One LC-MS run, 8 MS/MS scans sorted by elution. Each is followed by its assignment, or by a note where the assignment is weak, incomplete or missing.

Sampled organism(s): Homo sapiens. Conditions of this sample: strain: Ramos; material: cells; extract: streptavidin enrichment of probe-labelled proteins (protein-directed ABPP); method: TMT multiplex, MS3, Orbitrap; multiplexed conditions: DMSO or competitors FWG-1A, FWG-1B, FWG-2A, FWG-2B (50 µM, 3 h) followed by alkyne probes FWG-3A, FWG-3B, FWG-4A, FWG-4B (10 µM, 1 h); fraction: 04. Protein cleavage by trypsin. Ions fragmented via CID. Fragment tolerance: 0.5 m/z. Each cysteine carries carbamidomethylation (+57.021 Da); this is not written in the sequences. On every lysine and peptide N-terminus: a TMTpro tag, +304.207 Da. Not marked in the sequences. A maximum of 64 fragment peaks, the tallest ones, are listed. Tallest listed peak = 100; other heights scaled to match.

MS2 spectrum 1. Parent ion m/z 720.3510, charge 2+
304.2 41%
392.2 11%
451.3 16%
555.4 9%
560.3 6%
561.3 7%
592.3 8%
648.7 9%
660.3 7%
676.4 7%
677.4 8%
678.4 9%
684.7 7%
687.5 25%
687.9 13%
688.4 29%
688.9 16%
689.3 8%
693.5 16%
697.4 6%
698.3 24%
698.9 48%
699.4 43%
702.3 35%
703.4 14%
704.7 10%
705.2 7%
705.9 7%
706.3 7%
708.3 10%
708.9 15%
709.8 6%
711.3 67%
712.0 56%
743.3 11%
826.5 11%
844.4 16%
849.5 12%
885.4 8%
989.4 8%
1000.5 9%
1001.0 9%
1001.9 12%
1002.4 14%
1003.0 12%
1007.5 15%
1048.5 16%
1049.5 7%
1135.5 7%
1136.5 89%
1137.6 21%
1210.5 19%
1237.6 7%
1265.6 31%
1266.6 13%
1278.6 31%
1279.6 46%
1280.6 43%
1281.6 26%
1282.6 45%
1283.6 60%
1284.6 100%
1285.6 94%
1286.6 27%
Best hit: SYSTTYEER
Probability correct: 90%
Cleavages seen: 7 of 8; Protein match: Neutral amino acid transporter B(0) (SLC1A5, Q15758); Location: 203-211; Species: Homo sapiens; Measured neutral mass: 1438.687 Da; Order not fixed by the main ion series: S3-T4
Fragment matches:
b7 1136.5
parent-H2O(2+) 711.3
y2 304.2
b8 1265.6
b7 M+1 1137.6
y8 1048.5
b5 844.4
b6 1007.5
b8 M+1 1266.6
b4 743.3
b5-H2O 826.5
b1 392.2
b2 555.4
y7 885.4
b6-H2O 989.4
y8 M+1 1049.5
a8 1237.6
y5 697.4

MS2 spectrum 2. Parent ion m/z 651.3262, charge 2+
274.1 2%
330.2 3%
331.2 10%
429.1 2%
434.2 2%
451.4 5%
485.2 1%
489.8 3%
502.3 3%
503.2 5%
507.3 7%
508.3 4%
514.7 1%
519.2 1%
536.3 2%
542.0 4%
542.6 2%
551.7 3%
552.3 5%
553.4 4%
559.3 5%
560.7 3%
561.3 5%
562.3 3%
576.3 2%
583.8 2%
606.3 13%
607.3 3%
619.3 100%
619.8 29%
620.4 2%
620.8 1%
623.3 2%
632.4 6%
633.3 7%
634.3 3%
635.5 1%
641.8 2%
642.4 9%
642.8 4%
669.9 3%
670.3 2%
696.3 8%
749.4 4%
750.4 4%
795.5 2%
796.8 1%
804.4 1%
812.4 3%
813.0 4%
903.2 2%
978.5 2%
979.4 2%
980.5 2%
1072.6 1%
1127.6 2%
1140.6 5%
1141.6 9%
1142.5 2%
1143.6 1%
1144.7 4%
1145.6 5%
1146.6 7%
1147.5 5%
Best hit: EM(ox)DVANFR
Probability correct: 65%
Measured neutral mass: 1300.638 Da
Fragment matches:
y5 606.3
parent-H2O(2+) 642.4
b3 696.3
y4 507.3
y5 M+1 607.3

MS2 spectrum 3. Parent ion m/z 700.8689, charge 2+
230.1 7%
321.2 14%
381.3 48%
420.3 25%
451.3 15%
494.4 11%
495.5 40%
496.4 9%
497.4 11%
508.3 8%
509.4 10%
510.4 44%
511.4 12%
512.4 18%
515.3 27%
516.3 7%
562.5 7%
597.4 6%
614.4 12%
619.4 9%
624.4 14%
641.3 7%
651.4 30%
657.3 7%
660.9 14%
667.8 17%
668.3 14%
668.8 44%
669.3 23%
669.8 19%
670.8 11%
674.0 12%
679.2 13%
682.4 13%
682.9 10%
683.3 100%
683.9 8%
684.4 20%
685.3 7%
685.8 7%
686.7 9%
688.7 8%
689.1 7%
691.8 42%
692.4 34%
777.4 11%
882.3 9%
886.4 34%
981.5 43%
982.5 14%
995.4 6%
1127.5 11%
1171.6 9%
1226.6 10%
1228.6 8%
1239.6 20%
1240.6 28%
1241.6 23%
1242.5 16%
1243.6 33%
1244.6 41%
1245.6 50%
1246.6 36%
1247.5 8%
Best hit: DSSYELQVR
Probability correct: 35%
Measured neutral mass: 1399.723 Da
Fragment matches:
y8 981.5
parent-H2O(2+) 691.8
b5 886.4
y4 515.3
b1 420.3
y8 M+1 982.5
b7 1127.5
b8 1226.6
y4 M+1 516.3

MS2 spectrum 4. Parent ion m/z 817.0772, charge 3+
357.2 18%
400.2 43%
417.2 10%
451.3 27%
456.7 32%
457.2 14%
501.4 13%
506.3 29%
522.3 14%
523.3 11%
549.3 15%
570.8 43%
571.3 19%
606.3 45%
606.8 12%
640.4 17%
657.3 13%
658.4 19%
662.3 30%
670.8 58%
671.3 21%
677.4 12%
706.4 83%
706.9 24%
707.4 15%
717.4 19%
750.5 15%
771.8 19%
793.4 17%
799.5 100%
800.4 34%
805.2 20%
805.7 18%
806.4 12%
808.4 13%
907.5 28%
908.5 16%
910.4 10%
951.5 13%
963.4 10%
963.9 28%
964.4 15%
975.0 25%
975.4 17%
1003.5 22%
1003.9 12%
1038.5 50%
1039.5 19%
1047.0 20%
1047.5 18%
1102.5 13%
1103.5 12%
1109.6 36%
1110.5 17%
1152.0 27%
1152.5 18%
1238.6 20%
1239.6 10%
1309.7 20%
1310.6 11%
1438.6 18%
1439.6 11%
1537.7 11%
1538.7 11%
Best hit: unidentified
Measured neutral mass: 2448.210 Da

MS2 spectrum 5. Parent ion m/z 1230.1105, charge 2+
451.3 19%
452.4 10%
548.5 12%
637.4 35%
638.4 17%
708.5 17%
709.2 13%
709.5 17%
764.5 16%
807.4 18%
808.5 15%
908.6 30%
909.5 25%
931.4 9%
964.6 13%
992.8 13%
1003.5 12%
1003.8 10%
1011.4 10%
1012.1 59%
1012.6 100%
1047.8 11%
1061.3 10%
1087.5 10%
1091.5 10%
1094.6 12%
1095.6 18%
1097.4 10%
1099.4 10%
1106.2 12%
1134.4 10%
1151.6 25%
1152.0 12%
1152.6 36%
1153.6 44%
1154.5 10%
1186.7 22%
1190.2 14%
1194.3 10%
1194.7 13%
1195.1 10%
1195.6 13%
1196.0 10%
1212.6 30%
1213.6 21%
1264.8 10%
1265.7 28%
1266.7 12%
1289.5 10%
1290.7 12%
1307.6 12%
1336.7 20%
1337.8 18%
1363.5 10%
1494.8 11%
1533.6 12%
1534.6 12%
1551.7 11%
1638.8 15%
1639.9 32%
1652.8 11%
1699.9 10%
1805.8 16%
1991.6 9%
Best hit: no peptide assigned
Measured neutral mass: 2458.206 Da

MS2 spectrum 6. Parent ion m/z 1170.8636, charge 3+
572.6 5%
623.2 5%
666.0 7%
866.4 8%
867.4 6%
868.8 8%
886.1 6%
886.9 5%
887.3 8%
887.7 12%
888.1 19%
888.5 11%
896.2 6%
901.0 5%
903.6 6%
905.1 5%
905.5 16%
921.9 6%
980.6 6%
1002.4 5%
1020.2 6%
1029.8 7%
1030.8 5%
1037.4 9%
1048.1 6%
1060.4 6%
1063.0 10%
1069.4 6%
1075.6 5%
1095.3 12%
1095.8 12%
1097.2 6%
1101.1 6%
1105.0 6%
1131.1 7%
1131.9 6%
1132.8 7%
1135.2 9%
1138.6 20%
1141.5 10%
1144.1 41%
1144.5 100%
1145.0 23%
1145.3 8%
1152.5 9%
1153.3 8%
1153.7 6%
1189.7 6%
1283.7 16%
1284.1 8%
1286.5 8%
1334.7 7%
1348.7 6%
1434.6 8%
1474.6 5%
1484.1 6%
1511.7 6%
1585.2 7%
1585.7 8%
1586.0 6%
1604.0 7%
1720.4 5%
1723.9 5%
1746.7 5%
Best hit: unidentified
Measured neutral mass: 3509.569 Da

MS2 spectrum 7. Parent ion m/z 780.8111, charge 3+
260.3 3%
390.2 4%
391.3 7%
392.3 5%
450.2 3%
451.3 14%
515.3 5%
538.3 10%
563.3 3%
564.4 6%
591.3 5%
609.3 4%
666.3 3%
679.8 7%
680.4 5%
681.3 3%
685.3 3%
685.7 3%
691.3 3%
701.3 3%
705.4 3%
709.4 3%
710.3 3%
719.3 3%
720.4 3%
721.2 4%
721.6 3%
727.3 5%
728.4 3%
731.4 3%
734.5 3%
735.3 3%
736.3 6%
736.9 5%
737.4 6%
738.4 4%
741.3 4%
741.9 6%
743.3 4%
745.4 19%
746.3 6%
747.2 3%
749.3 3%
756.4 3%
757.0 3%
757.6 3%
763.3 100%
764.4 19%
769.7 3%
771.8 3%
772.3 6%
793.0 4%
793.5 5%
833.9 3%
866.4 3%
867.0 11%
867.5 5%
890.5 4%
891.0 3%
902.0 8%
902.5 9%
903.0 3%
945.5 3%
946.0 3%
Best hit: no reliable match
Measured neutral mass: 2339.411 Da

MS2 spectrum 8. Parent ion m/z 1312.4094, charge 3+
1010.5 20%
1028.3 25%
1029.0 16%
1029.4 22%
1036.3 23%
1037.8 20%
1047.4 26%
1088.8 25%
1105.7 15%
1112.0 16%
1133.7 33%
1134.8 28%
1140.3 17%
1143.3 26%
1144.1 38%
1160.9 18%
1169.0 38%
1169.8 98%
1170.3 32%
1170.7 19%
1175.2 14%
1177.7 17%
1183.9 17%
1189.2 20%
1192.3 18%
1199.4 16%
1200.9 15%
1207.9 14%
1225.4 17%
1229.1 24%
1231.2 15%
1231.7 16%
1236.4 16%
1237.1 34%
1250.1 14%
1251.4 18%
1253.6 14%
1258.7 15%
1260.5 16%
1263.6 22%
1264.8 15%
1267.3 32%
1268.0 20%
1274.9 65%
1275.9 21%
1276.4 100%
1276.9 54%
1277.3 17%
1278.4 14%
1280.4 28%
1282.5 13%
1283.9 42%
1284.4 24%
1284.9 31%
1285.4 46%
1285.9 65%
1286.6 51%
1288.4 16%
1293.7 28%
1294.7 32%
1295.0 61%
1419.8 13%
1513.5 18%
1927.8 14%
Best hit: not identified
Measured neutral mass: 3934.206 Da